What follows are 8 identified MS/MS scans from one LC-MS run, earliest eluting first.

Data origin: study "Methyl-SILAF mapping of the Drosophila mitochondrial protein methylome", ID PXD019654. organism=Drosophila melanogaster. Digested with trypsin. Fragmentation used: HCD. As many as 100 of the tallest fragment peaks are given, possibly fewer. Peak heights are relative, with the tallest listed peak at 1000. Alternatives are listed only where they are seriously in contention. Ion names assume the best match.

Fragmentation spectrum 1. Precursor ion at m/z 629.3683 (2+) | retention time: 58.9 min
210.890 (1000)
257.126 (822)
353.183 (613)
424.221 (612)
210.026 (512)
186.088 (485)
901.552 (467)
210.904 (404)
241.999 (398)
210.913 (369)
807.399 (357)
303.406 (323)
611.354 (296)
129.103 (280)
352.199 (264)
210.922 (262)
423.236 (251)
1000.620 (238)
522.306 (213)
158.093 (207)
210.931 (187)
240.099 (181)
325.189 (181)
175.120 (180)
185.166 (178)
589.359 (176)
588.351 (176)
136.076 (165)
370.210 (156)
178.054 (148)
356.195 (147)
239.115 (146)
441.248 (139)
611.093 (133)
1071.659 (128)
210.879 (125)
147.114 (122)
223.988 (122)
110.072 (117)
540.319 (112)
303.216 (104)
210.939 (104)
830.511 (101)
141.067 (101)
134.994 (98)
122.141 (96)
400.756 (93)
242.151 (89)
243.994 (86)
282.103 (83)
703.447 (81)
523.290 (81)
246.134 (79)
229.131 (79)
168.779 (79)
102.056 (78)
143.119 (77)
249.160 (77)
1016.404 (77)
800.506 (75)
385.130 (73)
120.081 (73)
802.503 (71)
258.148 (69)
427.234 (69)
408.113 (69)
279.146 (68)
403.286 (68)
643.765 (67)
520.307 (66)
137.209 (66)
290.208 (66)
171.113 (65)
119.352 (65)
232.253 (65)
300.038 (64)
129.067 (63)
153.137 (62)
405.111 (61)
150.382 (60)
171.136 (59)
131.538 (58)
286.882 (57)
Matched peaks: y1 +K (147.11), y7 (830.51), y8 +A (901.55), y9 +V (1000.62), y10 +A (1071.66), b2 +NA (186.09), b3 +A (257.13), b4 +V (356.20), b5 +A (427.23), y1-18 (129.10), b3-18 (239.12), b3-17 (240.10), a2 (158.09), a3 (229.13), int. AAV (242.15), int. AVAQ (370.21)
Match: NAAVAQINVTKK via the M+1 peak - fairly high, 90%
Formula: C54H97N17O17
Protein's organism: Drosophila melanogaster
Residues whose order the peaks leave open: N1-A2, Q6-K11

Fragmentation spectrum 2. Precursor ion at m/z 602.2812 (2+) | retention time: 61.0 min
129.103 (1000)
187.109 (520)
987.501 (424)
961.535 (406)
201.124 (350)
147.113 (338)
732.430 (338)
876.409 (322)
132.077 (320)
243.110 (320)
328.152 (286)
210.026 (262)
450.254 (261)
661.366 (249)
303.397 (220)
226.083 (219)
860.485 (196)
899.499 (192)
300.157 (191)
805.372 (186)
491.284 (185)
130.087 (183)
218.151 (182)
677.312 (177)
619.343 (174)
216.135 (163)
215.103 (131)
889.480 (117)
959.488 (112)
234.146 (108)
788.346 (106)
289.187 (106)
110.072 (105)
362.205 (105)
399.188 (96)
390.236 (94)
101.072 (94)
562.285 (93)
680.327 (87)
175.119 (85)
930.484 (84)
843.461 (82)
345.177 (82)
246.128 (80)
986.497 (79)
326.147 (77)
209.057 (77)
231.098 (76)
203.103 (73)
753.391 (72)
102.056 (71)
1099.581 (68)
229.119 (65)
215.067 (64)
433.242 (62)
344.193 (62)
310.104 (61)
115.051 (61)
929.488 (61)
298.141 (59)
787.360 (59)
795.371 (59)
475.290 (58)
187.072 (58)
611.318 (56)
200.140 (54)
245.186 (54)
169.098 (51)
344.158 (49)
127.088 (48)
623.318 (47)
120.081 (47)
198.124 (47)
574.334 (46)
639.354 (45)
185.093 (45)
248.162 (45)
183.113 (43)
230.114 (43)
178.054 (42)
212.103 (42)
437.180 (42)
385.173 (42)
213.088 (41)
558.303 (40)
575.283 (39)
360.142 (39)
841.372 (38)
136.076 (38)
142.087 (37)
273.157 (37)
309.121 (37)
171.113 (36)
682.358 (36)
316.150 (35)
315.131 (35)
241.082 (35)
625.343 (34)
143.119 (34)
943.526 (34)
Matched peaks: y1 +K (147.11), y2 +T (248.16), y3 +N (362.21), y4 +A (433.24), y5 +E (562.29), y6 +D (677.31), y7 +Q (805.37), y8 +A (876.41), b2 +(+27.99)-GE (215.07), b3 +L (328.15), b4 +A (399.19), y1-18 (129.10), y1-17 (130.09), y3-18 (344.19), y3-17 (345.18), y7-18 (787.36), y7-17 (788.35), a2 (187.07), a3 (300.16), int. AQD (315.13), immonium Q (101.07), immonium E (102.06)
Match: (+27.99)-GELAQDEANTK - fairly high, 85%
Formula: C48H78N14O22
Protein's organism: Drosophila melanogaster
Residues whose order the peaks leave open: G1-E2

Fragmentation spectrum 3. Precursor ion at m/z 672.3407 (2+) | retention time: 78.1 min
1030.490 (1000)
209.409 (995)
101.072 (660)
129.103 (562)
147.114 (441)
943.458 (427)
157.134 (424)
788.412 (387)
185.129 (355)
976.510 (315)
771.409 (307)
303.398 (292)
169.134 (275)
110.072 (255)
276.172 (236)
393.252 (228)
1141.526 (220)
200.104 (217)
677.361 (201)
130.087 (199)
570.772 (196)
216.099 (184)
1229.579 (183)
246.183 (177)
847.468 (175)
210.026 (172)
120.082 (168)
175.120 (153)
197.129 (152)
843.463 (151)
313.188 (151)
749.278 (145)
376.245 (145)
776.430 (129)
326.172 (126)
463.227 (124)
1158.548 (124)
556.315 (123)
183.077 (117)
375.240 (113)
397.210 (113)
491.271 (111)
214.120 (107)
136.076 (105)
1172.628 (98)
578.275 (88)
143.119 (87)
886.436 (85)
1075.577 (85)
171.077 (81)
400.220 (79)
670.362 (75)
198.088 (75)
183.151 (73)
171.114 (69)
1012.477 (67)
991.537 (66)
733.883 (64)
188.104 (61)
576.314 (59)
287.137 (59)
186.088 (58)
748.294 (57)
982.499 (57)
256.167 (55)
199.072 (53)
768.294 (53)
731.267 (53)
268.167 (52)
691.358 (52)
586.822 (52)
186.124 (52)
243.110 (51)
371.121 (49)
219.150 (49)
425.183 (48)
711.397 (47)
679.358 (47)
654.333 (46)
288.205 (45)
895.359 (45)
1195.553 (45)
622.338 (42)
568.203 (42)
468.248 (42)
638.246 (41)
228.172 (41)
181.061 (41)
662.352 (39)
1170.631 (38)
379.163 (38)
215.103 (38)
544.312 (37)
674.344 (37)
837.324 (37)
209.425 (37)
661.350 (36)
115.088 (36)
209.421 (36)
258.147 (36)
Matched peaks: y1 +K (147.11), y2 +V (246.18), y3 +F (393.25), y4 +Y (556.32), y5 +N (670.36), y6 +T (771.41), y7 +D (886.44), y8 +G (943.46), y9 +S (1030.49), y10 +Q (1158.55), y11 +A (1229.58), b2 +IA (185.13), b3 +Q (313.19), b4 +S (400.22), y1-18 (129.10), y1-17 (130.09), y2-18 (228.17), y3-18 (375.24), y8-18^2 (463.23), y9-18 (1012.48), y10-17 (1141.53), y10-18^2 (570.77), a2 (157.13), int. AQS (287.14), int. TNY (379.16), int. NYF (425.18), immonium Q (101.07), immonium F (120.08), immonium Y (136.08)
Match: IAQSGDTNYFVK via the M+1 peak - high, 99%
Formula: C60H91N15O20
Protein's organism: Drosophila melanogaster
Residues whose order the peaks leave open: none

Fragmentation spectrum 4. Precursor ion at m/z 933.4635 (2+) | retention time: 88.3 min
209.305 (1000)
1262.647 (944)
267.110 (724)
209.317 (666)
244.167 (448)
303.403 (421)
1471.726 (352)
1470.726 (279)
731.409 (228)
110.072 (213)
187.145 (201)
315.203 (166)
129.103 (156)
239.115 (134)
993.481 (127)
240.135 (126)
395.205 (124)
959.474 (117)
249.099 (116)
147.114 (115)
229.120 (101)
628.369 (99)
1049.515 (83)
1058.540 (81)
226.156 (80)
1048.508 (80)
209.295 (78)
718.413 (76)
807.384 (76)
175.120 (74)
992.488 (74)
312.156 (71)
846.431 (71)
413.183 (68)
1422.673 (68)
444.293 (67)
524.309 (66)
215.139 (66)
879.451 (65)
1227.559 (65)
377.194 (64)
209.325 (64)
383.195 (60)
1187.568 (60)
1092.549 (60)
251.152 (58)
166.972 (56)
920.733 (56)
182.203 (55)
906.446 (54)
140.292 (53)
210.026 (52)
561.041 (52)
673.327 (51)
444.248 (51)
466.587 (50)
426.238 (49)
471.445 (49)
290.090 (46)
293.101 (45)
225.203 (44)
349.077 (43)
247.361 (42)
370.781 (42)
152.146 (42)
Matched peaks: y1 +K (147.11), y2 +P (244.17), y3 +A (315.20), y4 +E (444.25), y6 +AL (628.37), y9 +SED (959.47), y10 +V (1058.54), y11 +E (1187.57), y13 +PW (1470.73), b2 +HE (267.11), b3 +K (395.21), b6 +PWE (807.38), b7 +V (906.45), b8 +S (993.48), y1-18 (129.10), y2-18 (226.16), y4-18 (426.24), b2-18 (249.10), b3-18 (377.19), a2 (239.12), int. PWE (413.18), immonium H (110.07), y13 isotope (1471.73)
Match: HEKPWEVSEDALEAPK via the M+1 peak - high, 99%
Formula: C83H125N21O28
Protein's organism: Drosophila melanogaster
Residues whose order the peaks leave open: H1-E2, P4-W5, E9-D10, A11-L12

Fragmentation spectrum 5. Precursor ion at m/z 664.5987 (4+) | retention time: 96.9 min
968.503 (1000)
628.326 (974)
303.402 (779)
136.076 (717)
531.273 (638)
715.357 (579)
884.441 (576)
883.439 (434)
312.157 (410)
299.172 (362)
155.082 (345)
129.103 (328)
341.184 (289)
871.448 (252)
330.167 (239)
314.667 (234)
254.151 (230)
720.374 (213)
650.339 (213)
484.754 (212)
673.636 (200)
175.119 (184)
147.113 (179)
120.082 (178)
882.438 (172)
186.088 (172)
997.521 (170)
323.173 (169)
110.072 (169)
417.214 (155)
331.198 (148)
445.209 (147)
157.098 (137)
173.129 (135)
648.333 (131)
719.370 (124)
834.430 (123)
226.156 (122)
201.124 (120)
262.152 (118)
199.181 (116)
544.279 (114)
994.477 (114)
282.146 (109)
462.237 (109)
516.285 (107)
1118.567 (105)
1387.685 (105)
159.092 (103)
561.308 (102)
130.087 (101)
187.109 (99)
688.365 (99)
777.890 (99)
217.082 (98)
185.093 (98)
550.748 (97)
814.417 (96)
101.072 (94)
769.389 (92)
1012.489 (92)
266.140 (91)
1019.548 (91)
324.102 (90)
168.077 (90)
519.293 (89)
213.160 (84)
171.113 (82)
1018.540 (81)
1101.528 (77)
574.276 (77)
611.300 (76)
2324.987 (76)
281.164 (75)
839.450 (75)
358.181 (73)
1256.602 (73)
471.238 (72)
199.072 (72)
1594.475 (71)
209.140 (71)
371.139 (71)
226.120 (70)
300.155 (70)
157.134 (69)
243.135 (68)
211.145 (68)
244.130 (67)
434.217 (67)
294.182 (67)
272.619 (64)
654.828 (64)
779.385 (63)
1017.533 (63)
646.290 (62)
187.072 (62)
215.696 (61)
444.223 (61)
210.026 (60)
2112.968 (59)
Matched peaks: y1 +R (175.12), y4 +GMA (434.22), y5 +P (531.27), y5^2 (266.14), y6 +P (628.33), y6^2 (314.67), y7 +S (715.36), y7^2 (358.18), y9 +GV (871.45), y10 +P (968.50), y10^2 (484.75), b2 +QG (186.09), b3 +I (299.17), b4 +Y (462.24), b5 +V (561.31), b10 (1118.57), y6-17 (611.30), b2-18 (168.08), b3-18 (281.16), b3-17 (282.15), b4-18 (444.22), b4-17 (445.21), b5-17 (544.28), b10-17 (1101.53), b14-18^2 (777.89), b15-18^2 (834.43), a1 (101.07), int. GV-28 (129.10), int. PG (155.08), int. GV (157.10), int. GI (171.11), int. SP (185.09), int. EG (187.07), int. VS (187.11), int. LP (211.15), int. PQ (226.12), int. GVS (244.13), int. PGV (254.15), int. PGVS (341.18), immonium Y (136.08)
Match: QGIYVNTEGRPQQTLPGVSPPGMAR via the M+2 peak - high, 98%
Formula: C114H185N35O36S
Residues whose order the peaks leave open: Q1-G2, N6-R10, P11-L15, G17-V18, G22-A24

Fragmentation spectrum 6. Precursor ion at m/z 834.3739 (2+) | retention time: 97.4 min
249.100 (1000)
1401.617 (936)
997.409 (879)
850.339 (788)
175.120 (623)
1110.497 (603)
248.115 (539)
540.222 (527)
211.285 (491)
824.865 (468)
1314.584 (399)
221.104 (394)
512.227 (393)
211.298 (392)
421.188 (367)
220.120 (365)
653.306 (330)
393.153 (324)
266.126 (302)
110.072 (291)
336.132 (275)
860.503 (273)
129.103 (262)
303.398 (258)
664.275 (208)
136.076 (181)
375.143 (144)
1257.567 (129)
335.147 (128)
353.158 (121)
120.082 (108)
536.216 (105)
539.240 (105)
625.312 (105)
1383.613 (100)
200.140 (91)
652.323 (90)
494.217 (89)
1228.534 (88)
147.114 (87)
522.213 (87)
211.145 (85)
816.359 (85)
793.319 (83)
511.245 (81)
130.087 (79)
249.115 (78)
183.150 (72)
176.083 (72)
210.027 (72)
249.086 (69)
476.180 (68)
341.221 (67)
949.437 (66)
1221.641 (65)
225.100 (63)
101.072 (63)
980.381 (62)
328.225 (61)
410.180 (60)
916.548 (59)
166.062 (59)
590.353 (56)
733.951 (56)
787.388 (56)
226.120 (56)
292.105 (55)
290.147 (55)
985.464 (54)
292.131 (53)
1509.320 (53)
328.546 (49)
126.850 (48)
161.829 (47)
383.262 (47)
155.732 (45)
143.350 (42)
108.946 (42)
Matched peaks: y1 +R (175.12), y2 +D (290.15), y3 +M (421.19), y4 +D (536.22), y5 +Q (664.28), y6 +E (793.32), y7 +G (850.34), y8 +F (997.41), y9 +L (1110.50), y10 +F (1257.57), y11 +G (1314.58), y12 +S (1401.62), b2 +QH (266.13), b3 +S (353.16), b4 +G (410.18), y8-17 (980.38), y12-18 (1383.61), b2-18 (248.12), b2-17 (249.10), b3-18 (335.15), b3-17 (336.13), b4-17 (393.15), b5-18 (539.24), b5-17 (540.22), b6-18 (652.32), b6-17 (653.31), b9-18 (985.46), b11-18 (1228.53), a1 (101.07), precursor-18^2 (824.87), int. HS (225.10), int. SGF (292.13), immonium H (110.07), immonium F (120.08)
Match: QHSGFLFGEQDMDR via the M+1 peak - high, 99%
Formula: C71H103N21O24S
Protein's organism: Drosophila melanogaster
Residues whose order the peaks leave open: Q1-H2

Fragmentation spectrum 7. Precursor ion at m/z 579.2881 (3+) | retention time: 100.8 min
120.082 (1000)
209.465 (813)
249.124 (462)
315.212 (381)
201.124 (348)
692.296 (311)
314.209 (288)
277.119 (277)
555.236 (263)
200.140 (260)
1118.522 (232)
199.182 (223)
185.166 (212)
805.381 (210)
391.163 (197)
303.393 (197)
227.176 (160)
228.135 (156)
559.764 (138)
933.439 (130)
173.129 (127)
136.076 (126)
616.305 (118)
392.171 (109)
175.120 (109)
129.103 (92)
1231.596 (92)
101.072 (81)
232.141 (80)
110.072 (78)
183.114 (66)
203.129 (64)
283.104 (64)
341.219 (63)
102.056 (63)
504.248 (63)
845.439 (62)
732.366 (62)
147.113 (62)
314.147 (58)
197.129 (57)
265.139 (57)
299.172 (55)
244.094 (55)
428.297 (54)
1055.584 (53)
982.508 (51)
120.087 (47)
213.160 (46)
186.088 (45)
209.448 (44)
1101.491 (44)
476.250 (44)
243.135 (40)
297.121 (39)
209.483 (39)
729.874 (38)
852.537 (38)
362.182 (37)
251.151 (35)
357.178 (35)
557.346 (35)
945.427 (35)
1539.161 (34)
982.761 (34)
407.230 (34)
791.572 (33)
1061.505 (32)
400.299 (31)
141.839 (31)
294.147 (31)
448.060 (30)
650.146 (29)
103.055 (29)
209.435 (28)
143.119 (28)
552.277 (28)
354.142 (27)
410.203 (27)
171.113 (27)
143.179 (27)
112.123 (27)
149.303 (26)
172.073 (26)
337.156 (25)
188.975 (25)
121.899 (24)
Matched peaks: y1 +R (175.12), y2 +G (232.14), y3 +C(+57.02) (392.17), y4 +Y (555.24), y5 +H (692.30), y6 +L (805.38), y7 +Q (933.44), y8 +Q (1061.51), y9 +G (1118.52), y9^2 (559.76), y10 +I (1231.60), y10^2 (616.31), y12^2 +NL (729.87), b2 +FE (277.12), b3 +N (391.16), b4 +L (504.25), y9-17 (1101.49), a2 (249.12), a4 (476.25), int. IG-28 (143.12), int. IG (171.11), int. GQ (186.09), int. LI-28 (199.18), int. NL-28 (200.14), int. LI (227.18), int. NL (228.14), int. EN (244.09), int. LH (251.15), int. IGQ (299.17), int. GQQ (314.15), int. NLI (341.22), int. ENL (357.18), immonium Q (101.07), immonium E (102.06), immonium H (110.07), immonium F (120.08), immonium Y (136.08)
Match: FENLIGQQLHYC(+57.02)GR via the M+1 peak - high, 99%
Formula: C76H115N23O22S
Protein's organism: Drosophila melanogaster
Residues whose order the peaks leave open: F1-E2

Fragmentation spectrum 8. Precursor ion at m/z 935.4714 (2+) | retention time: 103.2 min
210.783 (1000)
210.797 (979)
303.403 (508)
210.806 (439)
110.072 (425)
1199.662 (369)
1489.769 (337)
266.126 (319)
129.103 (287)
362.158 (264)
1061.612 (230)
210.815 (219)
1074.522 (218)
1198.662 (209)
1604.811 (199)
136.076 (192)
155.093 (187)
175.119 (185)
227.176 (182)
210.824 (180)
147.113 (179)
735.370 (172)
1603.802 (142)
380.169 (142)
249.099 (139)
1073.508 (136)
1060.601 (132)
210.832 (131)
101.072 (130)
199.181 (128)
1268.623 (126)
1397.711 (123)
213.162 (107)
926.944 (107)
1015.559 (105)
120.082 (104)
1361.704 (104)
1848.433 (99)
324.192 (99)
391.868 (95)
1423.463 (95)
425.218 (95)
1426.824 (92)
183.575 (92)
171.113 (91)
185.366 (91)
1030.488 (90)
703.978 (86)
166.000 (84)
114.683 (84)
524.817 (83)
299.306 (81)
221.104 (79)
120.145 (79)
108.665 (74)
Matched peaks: y1 +R (175.12), y9 (1015.56), y13 (1489.77), y14 +N (1603.80), b2 +HQ (266.13), b3 +N (380.17), b2-17 (249.10), b3-18 (362.16), immonium Q (101.07), immonium H (110.07), immonium F (120.08), y14 isotope (1604.81)
Match: HQNPFTEANVSQLVER via the M+1 peak - fairly high, 85%
Formula: C80H125N25O27
Protein's organism: Drosophila melanogaster
Residues whose order the peaks leave open: H1-Q2, P4-E7, A8-E15